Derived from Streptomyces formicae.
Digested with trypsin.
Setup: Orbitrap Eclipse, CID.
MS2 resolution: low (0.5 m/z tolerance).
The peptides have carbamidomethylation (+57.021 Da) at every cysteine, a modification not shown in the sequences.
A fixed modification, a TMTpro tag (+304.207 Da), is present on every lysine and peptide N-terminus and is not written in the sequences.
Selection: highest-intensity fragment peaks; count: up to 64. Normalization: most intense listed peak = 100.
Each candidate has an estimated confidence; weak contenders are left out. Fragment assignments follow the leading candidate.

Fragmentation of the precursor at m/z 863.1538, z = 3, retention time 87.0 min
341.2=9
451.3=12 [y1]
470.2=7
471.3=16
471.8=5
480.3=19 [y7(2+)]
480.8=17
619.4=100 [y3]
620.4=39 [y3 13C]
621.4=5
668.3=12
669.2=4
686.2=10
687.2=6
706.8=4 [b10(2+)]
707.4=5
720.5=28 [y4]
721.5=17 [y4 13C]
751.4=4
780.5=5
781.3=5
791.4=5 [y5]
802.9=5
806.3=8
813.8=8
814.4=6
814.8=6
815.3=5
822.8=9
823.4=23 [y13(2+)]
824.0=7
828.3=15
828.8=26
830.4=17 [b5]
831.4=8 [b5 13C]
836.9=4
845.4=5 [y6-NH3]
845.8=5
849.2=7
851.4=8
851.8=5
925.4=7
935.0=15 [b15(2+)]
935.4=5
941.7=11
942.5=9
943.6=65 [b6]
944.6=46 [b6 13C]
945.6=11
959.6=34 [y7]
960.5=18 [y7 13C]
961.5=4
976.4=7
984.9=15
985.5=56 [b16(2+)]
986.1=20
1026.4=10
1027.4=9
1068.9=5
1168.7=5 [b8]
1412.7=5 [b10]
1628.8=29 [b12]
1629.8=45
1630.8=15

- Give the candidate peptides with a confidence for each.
  #1 LLAEVLPQDESEPAATPAK (0.99)

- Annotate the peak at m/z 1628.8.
  Identity of m/z 1628.8: b12 - the first 12 residues (LLAEVLPQDESE), charge 1+.

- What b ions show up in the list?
  b5, b6, b8, b10, b12, b15 and b16.

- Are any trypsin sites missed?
  It has none.

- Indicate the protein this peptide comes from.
  Helicase-like (KY5_6034, A0A291QHH6), residues 259 to 277.